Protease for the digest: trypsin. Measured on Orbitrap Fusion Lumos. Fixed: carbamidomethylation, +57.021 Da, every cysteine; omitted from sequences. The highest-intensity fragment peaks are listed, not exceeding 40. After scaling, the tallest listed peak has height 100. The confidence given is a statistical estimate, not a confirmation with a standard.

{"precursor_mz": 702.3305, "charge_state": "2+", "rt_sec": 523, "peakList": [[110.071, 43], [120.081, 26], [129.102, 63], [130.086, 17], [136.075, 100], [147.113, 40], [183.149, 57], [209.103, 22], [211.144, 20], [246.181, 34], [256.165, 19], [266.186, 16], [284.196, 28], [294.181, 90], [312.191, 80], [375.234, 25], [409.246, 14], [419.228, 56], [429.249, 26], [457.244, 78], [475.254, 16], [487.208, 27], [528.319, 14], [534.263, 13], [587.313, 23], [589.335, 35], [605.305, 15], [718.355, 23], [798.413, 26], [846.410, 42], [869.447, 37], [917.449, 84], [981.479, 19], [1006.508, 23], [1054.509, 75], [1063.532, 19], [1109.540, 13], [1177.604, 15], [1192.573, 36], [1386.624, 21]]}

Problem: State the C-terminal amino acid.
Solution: That is arginine (R).

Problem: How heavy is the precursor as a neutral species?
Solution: Mass (neutral) 1402.646 Da, computed as (m/z − 1.00728) × 2.

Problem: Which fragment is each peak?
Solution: [(375.234, "y3 +SLR"), (587.313, "y5 +PD"), (718.355, "y6 +M"), (846.410, "y7 +Q"), (917.449, "y8 +A"), (1054.509, "y9 +H"), (487.208, "b3 +WYH"), (110.071, "imm H"), (136.075, "imm Y")]

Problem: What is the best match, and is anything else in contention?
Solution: {"WYHAQMPDSLR": "99%"}

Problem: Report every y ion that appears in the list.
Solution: y3, y5, y6, y7, y8 and y9.

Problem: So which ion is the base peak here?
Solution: The signal at m/z 136.075 is annotated imm Y: the immonium ion of tyrosine.

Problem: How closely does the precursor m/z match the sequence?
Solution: Error in ppm: +0.9 (calculated m/z 702.3299).

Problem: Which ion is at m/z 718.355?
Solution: Ion: y6. m/z: 718.355. Corresponds to the last 6 residues (MPDSLR), charge 1+.